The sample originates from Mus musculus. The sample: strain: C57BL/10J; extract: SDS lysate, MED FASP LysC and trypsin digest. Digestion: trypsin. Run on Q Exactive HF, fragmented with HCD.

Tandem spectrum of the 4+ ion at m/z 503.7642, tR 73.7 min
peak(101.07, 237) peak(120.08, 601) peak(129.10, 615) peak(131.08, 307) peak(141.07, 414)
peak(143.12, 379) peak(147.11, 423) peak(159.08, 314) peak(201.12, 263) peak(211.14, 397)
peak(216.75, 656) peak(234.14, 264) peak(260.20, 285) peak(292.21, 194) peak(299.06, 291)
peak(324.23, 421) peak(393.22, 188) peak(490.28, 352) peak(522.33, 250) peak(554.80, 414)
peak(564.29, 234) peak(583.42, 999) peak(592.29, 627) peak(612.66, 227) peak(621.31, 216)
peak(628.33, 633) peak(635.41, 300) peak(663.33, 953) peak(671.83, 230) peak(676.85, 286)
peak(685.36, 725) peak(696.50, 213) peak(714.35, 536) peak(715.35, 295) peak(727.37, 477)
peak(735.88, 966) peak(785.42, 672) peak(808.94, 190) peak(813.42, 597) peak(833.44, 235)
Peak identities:
147.11	y1
490.28	y7++
554.80	y8++
628.33	y9++
685.36	y10++
735.88	y11++
785.42	y12++
159.08	b2
129.10	y1-H2O
676.85	y10-NH3++
727.37	y11-NH3++
141.07	b2-H2O
131.08	a2
101.07	imm Q
120.08	imm F
First choice: GTQGVVTNFEIFRMREK
Conf.: 99%
Precursor error: -1.6 ppm
Share of listed intensity explained: 44%
Bonds covered: 8 of 16
Source protein: Eukaryotic translation initiation factor 3 subunit B (Eif3b, Q8JZQ9)
Taxon: Mus musculus
Neutral mass: 2011.028 Da
Likely interfering peptide: VERQSNVLPIIIK, charge 3, m/z 503.64; its peaks: y2 260.20, y5 583.42, y6 696.50, b6 714.35, b7 813.42